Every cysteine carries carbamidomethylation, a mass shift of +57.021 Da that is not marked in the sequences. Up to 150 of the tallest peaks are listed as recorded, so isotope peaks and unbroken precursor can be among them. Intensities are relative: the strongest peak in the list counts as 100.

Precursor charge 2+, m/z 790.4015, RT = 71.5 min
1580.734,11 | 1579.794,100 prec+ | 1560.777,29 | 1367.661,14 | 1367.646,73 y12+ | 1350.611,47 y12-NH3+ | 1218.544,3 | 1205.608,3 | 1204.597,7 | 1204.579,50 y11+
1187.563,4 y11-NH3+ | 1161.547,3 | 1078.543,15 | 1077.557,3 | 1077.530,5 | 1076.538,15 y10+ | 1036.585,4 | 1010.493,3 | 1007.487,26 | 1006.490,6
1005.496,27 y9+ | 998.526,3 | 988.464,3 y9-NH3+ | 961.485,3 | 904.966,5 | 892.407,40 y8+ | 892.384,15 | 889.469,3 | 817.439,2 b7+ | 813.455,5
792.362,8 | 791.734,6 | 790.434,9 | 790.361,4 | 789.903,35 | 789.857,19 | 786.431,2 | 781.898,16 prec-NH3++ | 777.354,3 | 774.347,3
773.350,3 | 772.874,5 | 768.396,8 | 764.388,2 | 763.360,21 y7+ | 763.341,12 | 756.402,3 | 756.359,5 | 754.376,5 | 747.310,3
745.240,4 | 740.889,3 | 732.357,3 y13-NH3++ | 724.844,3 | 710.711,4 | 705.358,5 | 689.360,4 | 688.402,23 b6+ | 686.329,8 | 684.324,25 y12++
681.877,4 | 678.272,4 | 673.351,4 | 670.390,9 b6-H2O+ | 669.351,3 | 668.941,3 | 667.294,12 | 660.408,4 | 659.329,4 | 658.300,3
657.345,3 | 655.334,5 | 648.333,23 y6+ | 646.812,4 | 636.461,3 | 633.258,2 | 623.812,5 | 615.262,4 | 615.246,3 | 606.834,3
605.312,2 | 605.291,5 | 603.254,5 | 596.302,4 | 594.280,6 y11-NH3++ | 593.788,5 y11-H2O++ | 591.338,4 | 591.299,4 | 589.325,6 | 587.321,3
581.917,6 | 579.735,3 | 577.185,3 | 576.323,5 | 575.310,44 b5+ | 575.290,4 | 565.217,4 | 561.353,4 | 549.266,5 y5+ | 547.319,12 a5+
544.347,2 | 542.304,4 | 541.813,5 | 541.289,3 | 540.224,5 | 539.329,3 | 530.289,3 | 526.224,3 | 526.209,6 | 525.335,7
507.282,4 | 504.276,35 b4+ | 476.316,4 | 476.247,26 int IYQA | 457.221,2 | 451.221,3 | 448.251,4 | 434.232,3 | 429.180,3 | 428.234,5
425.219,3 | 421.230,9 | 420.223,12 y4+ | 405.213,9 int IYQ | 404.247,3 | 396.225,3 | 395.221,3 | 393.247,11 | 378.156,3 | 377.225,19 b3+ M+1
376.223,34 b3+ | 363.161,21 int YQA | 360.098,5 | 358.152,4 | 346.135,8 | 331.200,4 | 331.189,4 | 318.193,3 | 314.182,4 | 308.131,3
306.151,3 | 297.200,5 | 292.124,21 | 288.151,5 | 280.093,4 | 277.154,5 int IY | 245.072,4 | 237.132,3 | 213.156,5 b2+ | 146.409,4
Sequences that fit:
  VIYQAIEDVEAAMK (99%)
Mods: none
Elemental formula: C70H114N16O23S
Calculated mass: 1578.7963 Da
Share of listed intensity explained: 52%
Cleavages seen: 9 of 13
Precursor neutral mass: 1578.788 Da
Residues the ladder does not order: V1-I2, A11-K14

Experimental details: The enzyme used for digestion was trypsin.